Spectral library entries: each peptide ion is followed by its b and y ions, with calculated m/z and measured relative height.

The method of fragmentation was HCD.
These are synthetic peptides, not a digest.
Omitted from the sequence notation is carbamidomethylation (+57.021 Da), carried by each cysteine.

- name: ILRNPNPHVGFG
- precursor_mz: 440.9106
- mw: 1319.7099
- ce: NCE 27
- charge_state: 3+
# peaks
223.108 20 y2
227.175 11 b2
249.163 6 b4^2+
280.129 4 y3
297.690 11 b5^2+
307.158 6 y6^2+
354.711 26 b6^2+
379.198 9 y4
383.277 8 b3
403.238 5 b7^2+
412.706 25 y8^2+
471.767 39 b8^2+
497.319 99 b4
516.257 9 y5
521.301 16 b9^2+
547.778 48 y10^2+
549.812 71 b10^2+
604.320 100 y11^2+
613.309 87 y6
623.346 14 b11^2+
708.415 20 b6
727.352 3 y7

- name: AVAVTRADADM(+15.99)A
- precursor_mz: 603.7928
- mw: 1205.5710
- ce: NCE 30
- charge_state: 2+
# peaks
171.113 93 b2
237.090 21 y2
242.150 60 b3
341.218 8 b4
352.117 10 y3
485.751 5 b10^2+
559.269 6 b11^2+
598.367 9 b6
765.320 10 y7
784.431 23 b8
855.468 15 b9
866.367 52 y8
965.436 34 y9
970.495 55 b10
1036.473 100 y10

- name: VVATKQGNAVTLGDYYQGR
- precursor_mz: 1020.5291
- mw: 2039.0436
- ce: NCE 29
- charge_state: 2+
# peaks
175.119 3 y1
199.144 26 b2
232.140 19 y2
270.181 16 b3
360.199 6 y3
371.229 29 b4
499.324 19 b5
523.262 6 y4
627.382 46 b6
684.404 11 b7
686.326 59 y5
798.447 13 b8
801.353 5 y6
835.418 39 y15^2+
858.374 64 y7
869.484 12 b9
885.942 38 y16^2+
921.461 54 y17^2+
968.552 14 b10
971.458 38 y8
1072.506 100 y9
1171.574 45 y10
1182.684 13 b12
1242.611 26 y11
1354.733 10 b14
1356.654 14 y12
1413.676 72 y13
1541.734 58 y14
1669.829 10 y15

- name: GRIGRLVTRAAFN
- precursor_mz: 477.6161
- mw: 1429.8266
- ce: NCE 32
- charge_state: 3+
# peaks
133.061 100 y1
214.130 14 b2
270.672 68 b5^2+
280.129 18 y2
327.214 14 b3
376.748 5 b7^2+
384.235 5 b4
505.323 7 b9^2+
524.307 11 y9^2+
552.817 32 y10^2+
576.360 7 b11^2+
578.305 9 y5
609.359 66 y11^2+
649.894 20 b12^2+
679.352 34 y6
778.421 9 y7
891.505 14 y8

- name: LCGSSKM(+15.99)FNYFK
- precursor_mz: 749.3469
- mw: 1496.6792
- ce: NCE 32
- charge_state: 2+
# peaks
147.113 75 y1
274.122 66 b2
294.181 87 y2
331.143 16 b3
418.175 11 b4
457.245 28 y3
521.228 12 b9^2+
571.287 23 y4
602.760 10 b10^2+
612.790 26 y10^2+
633.302 12 b6
692.805 100 y11^2+
718.356 31 y5
865.391 26 y6
927.406 6 b8
993.486 14 y7
1041.449 18 b9
1080.518 14 y8
1167.550 6 y9
1204.513 17 b10
1224.572 65 y10
1384.602 9 y11

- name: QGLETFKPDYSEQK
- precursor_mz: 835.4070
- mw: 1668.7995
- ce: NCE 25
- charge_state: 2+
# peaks
147.113 10 y1
186.087 8 b2
275.171 22 y2
299.171 20 b3
404.214 2 y3
428.214 10 b4
491.246 12 y4
529.262 8 b5
621.804 8 y10^2+
654.309 35 y5
676.330 8 b6
686.325 10 y11^2+
742.867 12 y12^2+
762.354 8 b13^2+
771.378 18 y13^2+
804.425 12 b7
866.389 100 y7
994.484 32 y8
1016.505 12 b9
1141.552 22 y9
1242.600 27 y10
1371.643 18 y11
1395.643 18 b12
1523.701 2 b13

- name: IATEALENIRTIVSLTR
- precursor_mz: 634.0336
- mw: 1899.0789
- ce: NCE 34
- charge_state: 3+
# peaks
175.119 11 y1
185.128 24 b2
276.167 2 y2
286.176 3 b3
473.296 2 y8^2+
476.283 4 y4
529.838 2 y9^2+
575.351 6 y5
586.859 12 y10^2+
651.380 22 y11^2+
688.435 2 y6
707.922 34 y12^2+
743.441 76 y13^2+
789.483 4 y7
807.962 34 y14^2+
858.486 100 y15^2+
863.491 8 b16^2+
894.005 54 y16^2+

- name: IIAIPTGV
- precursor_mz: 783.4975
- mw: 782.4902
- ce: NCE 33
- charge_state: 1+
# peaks
227.175 33 b2
276.155 11 y3
298.213 80 b3
373.208 100 y4
411.297 3 b4
486.292 6 y5

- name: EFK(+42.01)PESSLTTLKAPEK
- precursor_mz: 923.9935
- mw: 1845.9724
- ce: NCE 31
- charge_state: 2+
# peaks
147.113 4 y1
373.208 38 y3
444.245 24 y4
447.224 74 b3
572.340 14 y5
685.424 4 y6
700.885 26 y13^2+
785.938 22 y14^2+
887.520 15 y8
1000.604 9 y9
1087.636 10 y10
1174.668 14 y11
1303.710 9 y12
1400.763 100 y13

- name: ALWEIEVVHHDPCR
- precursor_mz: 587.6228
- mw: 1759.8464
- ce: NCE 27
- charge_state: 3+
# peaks
175.119 1 y1
185.128 14 b2
342.648 1 y5^2+
371.208 6 b3
411.177 6 y6^2+
432.202 35 y3
460.711 4 y7^2+
500.250 6 b4
510.246 7 y8^2+
547.229 6 y4
574.767 18 y9^2+
631.309 57 y10^2+
684.288 11 y5
695.830 57 y11^2+
788.870 100 y12^2+
821.347 9 y6
920.416 6 y7
1148.527 1 y9

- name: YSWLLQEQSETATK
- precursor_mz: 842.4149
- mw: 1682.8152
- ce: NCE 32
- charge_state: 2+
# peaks
147.113 9 y1
248.160 15 y2
251.103 11 b2
319.198 12 y3
420.245 28 y4
437.182 40 b3
550.266 15 b4
636.320 28 y6
663.350 3 b5
764.378 28 y7
893.421 52 y8
1021.480 69 y9
1134.564 100 y10
1135.542 16 b9
1247.648 35 y11
1433.727 5 y12
1520.759 2 y13

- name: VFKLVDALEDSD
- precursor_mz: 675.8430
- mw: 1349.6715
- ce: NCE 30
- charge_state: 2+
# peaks
134.045 23 y1
221.077 100 y2
247.144 18 b2
336.104 27 y3
375.239 14 b3
387.231 5 b7^2+
443.773 3 b8^2+
465.146 17 y4
488.323 38 b4
508.295 3 b9^2+
565.808 6 b10^2+
578.230 11 y5
587.392 39 b5
609.324 2 b11^2+
649.268 3 y6
702.419 18 b6
764.294 3 y7
773.456 33 b7
863.363 2 y8
886.540 28 b8
1015.582 14 b9
1104.542 13 y10
1130.609 18 b10
1251.610 4 y11